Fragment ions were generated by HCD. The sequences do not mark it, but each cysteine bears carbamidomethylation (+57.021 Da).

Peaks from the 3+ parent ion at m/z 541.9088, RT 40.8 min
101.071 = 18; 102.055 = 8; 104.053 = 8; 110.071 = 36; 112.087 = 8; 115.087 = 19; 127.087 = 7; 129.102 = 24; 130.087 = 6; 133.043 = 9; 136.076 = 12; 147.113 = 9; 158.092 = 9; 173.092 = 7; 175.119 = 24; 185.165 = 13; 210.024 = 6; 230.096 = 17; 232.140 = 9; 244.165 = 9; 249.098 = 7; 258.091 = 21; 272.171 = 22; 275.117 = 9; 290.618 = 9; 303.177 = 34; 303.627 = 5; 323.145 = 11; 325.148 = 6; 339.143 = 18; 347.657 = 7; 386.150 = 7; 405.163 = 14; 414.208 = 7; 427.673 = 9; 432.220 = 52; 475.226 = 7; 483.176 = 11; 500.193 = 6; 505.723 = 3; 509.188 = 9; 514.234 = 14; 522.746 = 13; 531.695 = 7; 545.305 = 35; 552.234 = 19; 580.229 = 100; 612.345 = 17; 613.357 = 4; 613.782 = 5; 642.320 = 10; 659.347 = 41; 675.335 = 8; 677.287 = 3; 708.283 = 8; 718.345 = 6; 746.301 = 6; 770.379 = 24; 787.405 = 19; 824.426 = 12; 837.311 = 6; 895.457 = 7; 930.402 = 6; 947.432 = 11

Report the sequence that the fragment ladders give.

The neutral mass of the precursor (m/z 541.9088, 3+) is 1622.705 Da.

y series (read from the C-terminus; start 19.018, water plus a proton):
y1 175.119: +156.101 = R
y2 232.140: +57.021 = G
y3 303.177: +71.037 = A
y4 432.220: +129.043 = E
y5 545.305: +113.085 = L/I
y6 659.347: +114.042 = N
y7 787.405: +128.058 = Q
y8 947.432: +160.027 = C(+57.02)
MH+ minus the last y ion: 676.28 = a gap that this step does not resolve

b series (read from the N-terminus; start 1.007, a proton):
b2 258.091: +257.084 = a gap that fits C(+57.02) + P, or E + Q (order open)
b 509.188: +251.097 = a gap that fits H + N (order open)
b 580.229: +71.041 = A
b 677.287: +97.058 = P
b 837.311: +160.024 = C(+57.02)

Result: <257.084><251.097>APCQNLEAGR, incomplete where a mass is shown. L stands for leucine or isoleucine, which have the same mass.

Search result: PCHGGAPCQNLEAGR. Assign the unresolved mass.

PC[+57.0215] accounts for the 257.084 gap (calc. 257.083).
HGG accounts for the 251.097 gap (calc. 251.102).
Its calculated mass is 1622.704 Da, and the precursor gives 1622.705.

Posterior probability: 0.99
Marked peaks:
| m/z | ion |
|---|---|
| 101.07 | immonium Q |
| 102.06 | immonium E |
| 110.07 | immonium H |
| 112.09 | immonium R-NH3 |
| 133.04 | immonium C(cam) |
| 158.09 | y1-NH3 |
| 175.12 | y1 |
| 230.10 | a2 |
| 232.14 | y2 |
| 258.09 | b2 |
| 290.62 | b6^2 |
| 303.18 | y3 |
| 323.15 | internal HGGA |
| 339.14 | b7^2 |
| 386.15 | internal PCQ |
| 414.21 | y4-H2O |
| 432.22 | y4 |
| 500.19 | internal PCQN |
| 509.19 | b5 |
| 514.23 | y9-NH3^2 |
| 522.75 | y9^2 |
| 531.70 | b10-NH3^2 |
| 545.31 | y5 |
| 552.23 | a6 |
| 580.23 | b6 |
| 642.32 | y6-NH3 |
| 659.35 | y6 |
| 677.29 | b7 |
| 770.38 | y7-NH3 |
| 787.41 | y7 |
| 837.31 | b8 |
| 930.40 | y8-NH3 |
| 947.43 | y8 |